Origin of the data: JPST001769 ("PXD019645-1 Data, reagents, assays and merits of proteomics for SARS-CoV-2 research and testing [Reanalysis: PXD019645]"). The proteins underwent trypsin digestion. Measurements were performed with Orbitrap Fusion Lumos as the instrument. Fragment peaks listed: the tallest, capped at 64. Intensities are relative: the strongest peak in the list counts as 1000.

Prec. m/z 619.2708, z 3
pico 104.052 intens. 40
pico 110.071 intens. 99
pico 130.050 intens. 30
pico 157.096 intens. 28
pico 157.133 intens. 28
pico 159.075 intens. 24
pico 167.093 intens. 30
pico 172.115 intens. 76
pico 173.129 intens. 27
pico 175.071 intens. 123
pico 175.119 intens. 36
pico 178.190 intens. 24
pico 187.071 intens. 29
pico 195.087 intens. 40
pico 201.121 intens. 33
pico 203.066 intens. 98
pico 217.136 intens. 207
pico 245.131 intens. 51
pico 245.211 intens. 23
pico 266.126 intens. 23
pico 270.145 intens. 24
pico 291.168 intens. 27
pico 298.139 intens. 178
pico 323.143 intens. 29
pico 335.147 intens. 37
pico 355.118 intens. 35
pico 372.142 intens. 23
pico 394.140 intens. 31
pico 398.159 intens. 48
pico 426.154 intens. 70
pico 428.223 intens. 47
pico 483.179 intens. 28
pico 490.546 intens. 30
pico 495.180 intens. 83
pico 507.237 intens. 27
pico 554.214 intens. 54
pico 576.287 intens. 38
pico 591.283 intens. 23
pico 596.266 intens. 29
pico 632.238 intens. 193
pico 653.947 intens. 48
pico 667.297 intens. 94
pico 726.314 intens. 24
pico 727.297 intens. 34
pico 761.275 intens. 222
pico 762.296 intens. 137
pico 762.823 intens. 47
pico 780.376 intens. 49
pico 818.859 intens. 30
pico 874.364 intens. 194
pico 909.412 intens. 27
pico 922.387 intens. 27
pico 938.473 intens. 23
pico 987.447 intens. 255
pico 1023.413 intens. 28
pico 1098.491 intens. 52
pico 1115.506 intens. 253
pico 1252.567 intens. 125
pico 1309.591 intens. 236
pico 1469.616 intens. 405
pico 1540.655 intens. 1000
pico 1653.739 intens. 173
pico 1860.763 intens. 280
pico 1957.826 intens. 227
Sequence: DSIAC[+57.0215]GHQLIEHC[+57.0215]C[+57.0215]R, firm, 99%
Molecular formula: C73H118N26O25S3 | Calculated monoisotopic mass: 1854.7924 Da | Share of listed intensity explained: 67% | Residues whose order the peaks leave open: D1-S2
Marked peaks:
mz,ion
110.071,imm. H
167.093,internal GH-CO
173.129,internal SI-CO
175.071,a2
175.119,y1
195.087,internal GH
201.121,internal SI
203.066,b2
266.126,internal HQ
298.139,b3-H2O
323.143,internal GHQ
335.147,y2
355.118,internal C[+57.0215]GH
372.142,y5-H2O(2+)
426.154,internal AC[+57.0215]GH
483.179,internal C[+57.0215]GHQ
495.180,y3
632.238,y4
761.275,y5
818.859,y13-NH3(2+)
874.364,y6
987.447,y7
1115.506,y8
1252.567,y9
1309.591,y10
1469.616,y11
1540.655,y12
1653.739,y13